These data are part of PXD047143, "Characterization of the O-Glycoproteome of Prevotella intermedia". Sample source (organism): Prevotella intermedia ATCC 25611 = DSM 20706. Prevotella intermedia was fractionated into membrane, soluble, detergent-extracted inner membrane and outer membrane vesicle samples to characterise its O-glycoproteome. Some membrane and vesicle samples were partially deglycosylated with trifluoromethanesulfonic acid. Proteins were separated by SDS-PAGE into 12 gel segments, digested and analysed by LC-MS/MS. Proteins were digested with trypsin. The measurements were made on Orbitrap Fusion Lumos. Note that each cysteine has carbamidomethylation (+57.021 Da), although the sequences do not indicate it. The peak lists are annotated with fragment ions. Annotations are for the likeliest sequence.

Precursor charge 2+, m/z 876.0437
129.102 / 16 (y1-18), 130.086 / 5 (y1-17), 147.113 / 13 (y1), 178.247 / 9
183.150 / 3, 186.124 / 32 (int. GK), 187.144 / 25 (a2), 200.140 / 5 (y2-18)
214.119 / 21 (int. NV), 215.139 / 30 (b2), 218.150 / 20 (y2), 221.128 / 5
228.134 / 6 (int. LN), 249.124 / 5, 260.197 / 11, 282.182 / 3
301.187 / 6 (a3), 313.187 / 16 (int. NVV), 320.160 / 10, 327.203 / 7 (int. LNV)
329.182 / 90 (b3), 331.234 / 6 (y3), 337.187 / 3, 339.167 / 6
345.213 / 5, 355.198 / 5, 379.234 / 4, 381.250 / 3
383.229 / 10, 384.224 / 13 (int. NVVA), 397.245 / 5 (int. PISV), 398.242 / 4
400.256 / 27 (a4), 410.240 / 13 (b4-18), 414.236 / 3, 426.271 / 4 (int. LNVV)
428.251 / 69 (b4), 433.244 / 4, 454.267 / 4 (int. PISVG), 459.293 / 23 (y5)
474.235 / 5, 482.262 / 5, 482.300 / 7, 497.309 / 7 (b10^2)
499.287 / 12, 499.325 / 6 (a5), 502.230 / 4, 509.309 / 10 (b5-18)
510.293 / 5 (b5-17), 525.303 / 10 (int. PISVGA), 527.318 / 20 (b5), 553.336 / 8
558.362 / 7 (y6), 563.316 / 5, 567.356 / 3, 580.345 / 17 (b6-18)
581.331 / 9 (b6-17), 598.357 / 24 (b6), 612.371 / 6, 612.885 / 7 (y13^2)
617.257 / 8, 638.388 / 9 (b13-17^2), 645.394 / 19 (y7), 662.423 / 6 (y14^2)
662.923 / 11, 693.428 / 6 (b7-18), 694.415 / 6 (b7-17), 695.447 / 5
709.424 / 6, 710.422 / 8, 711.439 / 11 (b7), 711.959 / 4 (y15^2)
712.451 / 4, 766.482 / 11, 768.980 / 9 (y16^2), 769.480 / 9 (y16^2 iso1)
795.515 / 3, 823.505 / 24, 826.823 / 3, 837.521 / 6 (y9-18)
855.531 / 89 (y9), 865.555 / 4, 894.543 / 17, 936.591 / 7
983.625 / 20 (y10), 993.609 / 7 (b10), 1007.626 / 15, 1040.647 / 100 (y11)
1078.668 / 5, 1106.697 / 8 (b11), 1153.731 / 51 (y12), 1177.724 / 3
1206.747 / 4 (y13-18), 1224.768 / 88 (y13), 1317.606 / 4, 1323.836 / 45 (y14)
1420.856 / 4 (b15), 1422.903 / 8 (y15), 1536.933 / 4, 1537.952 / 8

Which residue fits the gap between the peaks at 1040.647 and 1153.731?
The gap is 113.084, which matches leucine or isoleucine (L/I), residue mass 113.084.

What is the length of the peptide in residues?
Residues: 18.

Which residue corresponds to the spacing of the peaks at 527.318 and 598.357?
The spacing of 71.039 matches alanine (A), whose residue mass is 71.037.

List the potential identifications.
TLNVVAIGKPISVGAIAK, very strong, 99%